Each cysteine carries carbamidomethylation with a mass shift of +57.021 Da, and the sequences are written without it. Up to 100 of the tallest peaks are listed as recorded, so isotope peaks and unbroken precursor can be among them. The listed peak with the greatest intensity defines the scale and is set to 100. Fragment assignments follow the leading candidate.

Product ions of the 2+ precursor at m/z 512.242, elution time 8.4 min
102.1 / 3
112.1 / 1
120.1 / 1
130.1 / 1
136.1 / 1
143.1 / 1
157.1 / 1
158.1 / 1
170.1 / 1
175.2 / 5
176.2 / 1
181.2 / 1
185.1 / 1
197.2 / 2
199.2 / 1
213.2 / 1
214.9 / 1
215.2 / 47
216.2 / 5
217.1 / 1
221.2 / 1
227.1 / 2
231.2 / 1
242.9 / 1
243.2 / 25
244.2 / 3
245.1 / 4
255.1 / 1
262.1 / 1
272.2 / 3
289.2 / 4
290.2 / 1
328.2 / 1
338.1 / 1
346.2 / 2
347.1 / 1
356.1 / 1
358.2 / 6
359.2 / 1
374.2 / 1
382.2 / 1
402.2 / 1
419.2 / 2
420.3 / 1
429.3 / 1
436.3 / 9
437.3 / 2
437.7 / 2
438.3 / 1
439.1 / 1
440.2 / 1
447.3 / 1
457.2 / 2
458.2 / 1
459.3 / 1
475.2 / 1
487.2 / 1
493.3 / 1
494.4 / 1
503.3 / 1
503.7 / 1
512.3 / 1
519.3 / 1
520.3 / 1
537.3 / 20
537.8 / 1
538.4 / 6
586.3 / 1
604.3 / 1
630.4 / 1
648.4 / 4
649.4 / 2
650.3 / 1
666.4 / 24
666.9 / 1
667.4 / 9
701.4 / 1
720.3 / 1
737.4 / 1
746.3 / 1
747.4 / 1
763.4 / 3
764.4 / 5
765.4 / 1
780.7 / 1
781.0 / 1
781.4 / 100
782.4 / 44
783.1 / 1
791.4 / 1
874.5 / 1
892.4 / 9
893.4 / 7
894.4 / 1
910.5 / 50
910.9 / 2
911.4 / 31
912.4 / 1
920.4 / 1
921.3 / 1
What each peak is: 175.2 [y(1)], 215.2 [a(2)], 243.2 [b(2)], 272.2 [y(2)-NH3], 289.2 [y(2)], 358.2 [b(3)], 359.2 [b(3)+i], 419.2 [y(3)-NH3], 420.3 [y(3)-NH3+i], 436.3 [y(3)], 437.3 [y(3)+i], 537.3 [y(4)], 648.4 [y(5)-H2O], 666.4 [y(5)], 763.4 [y(6)-H2O], 764.4 [y(6)-NH3], 765.4 [y(6)-NH3+i], 781.4 [y(6)], 782.4 [y(6)+i], 892.4 [y(7)-H2O], 910.5 [y(7)]
Proposed peptide: IEDETFNR
Match confidence: secure
Theoretical neutral mass: 1022.4669 Da; Intensity explained: 75%; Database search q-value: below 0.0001

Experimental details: Sampled organism(s): Nitrosopumilus maritimus SCM1. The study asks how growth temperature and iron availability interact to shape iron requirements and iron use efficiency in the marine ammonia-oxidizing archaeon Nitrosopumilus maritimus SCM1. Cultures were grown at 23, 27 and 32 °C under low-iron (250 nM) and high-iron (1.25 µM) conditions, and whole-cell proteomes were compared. Recorded for this sample: strain: SCM1; material: whole cells; medium: trace metal clean medium with 1 mM ammonia. Protease used: trypsin. For these measurements the instrument was Orbitrap Fusion. Fragment masses are of low resolution, good to about 0.5 m/z.